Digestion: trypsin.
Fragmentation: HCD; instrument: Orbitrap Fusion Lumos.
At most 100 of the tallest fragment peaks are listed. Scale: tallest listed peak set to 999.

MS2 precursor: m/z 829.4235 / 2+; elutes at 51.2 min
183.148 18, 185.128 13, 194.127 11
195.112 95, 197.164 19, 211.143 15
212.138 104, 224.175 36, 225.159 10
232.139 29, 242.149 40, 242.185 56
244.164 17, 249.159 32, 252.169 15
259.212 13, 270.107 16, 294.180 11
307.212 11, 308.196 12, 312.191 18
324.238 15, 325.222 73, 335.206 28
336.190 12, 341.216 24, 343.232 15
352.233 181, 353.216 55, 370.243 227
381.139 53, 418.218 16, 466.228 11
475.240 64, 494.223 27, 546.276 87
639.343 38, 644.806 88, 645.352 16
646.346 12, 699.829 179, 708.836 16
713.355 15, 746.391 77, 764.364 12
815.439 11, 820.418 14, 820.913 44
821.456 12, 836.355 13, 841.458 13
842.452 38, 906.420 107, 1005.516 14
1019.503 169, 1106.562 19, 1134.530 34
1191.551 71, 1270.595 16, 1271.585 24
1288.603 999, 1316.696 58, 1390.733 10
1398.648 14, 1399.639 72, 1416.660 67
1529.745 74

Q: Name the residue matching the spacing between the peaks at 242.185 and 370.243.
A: Subtraction gives 128.058, which matches the residue mass of glutamine (Q) (128.059).

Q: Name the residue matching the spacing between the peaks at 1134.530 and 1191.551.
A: Gap: 57.021 | Match: glycine (G) | Residue mass: 57.021

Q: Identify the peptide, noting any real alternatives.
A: {"KLQPGDLC[Carbamidomethyl]TVAGWGR": "99%"}

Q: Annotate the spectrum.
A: 224.18 [b2-H2O]; 225.16 [b2-NH3]; 232.14 [y2]; 242.15 [LQ internal]; 242.19 [b2]; 270.11 [PGD internal]; 352.23 [b3-H2O]; 353.22 [b3-NH3]; 370.24 [b3]; 418.22 [y3]; 475.24 [y4]; 546.28 [y5]; 639.34 [b6]; 644.81 [y12^2]; 699.83 [y13-H2O^2]; 708.84 [y13^2]; 746.39 [y7]; 820.42 [precursor-H2O^2]; 820.91 [precursor-NH3^2]; 906.42 [y8]; 1019.50 [y9]; 1134.53 [y10]; 1191.55 [y11]; 1270.60 [y12-H2O]; 1271.59 [y12-NH3]; 1288.60 [y12]; 1398.65 [y13-H2O]; 1399.64 [y13-NH3]; 1416.66 [y13]; 1529.75 [y14]

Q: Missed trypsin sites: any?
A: missed=1; after K1.

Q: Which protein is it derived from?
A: Cathepsin G (Ctsg, P28293), residues 135 to 149.

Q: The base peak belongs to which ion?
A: That peak, m/z 1288.603, is y12: the last 12 residues (PGDLCTVAGWGR), charge 1+.

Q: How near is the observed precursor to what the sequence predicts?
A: Theory gives m/z 829.4276; the error is then -4.9 ppm.